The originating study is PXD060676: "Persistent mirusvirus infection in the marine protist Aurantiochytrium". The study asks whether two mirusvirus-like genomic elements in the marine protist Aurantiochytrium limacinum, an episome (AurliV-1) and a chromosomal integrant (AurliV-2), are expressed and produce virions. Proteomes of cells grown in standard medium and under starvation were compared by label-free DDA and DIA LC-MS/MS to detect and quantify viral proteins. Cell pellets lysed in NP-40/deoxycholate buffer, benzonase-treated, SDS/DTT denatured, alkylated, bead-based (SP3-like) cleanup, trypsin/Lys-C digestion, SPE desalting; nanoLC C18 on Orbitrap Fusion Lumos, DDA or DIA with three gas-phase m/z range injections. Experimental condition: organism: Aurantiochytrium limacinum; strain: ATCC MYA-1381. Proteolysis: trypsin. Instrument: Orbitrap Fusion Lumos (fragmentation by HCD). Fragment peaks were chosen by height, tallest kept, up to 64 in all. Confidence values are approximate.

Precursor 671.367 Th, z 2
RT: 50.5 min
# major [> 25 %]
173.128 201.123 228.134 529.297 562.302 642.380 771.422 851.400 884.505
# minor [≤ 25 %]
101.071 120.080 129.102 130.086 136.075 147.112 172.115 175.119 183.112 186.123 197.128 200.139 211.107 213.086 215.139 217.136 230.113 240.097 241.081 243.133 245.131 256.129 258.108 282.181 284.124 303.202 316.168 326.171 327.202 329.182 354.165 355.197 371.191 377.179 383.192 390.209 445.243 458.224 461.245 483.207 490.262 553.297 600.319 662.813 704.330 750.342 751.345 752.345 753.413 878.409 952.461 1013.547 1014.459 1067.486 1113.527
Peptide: no confident match
Precursor neutral mass: 1340.719 Da